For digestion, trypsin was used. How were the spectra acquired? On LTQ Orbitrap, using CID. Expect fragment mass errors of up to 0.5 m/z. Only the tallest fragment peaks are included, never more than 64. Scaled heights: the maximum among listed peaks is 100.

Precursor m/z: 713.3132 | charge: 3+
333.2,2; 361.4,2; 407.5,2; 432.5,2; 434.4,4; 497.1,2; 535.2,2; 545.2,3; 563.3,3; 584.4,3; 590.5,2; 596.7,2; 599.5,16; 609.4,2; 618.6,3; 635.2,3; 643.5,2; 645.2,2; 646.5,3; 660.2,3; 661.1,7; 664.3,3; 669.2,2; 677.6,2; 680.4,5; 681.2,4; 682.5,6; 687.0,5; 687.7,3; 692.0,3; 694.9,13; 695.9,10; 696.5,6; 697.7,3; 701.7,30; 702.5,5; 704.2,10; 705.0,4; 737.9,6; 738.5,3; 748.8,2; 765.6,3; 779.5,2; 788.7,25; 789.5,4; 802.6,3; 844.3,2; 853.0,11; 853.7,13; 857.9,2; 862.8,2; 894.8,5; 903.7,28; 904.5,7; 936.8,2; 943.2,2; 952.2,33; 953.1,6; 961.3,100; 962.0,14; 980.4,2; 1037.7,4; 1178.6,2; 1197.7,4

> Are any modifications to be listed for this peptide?
Yes. What should be reported: carbamidomethylation on C2.

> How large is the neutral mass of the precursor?
2136.918 Da; that is (m/z − 1.00728) times 3.

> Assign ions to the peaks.
y12^2 (680.4); y13^2 +D (737.9); y14^2 +T (788.7); y15^2 +E (853.0); y16^2 +T (903.7); y17^2 +D (961.3); b5 (563.3); b6 +T (664.3); y17-H2O^2 (952.2); b5-H2O (545.2)

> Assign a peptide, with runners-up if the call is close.
1. GC(cam)DTETDADSLSHTLQPYK | confident, 99%

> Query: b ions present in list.
b5 and b6.

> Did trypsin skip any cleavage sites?
Count: 0.

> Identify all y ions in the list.
y12, y13, y14, y15, y16 and y17.

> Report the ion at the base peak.
m/z: 961.3 | Ion: y17^2 | Description: the last 17 residues (DTETDADSLSHTLQPYK), charge 2+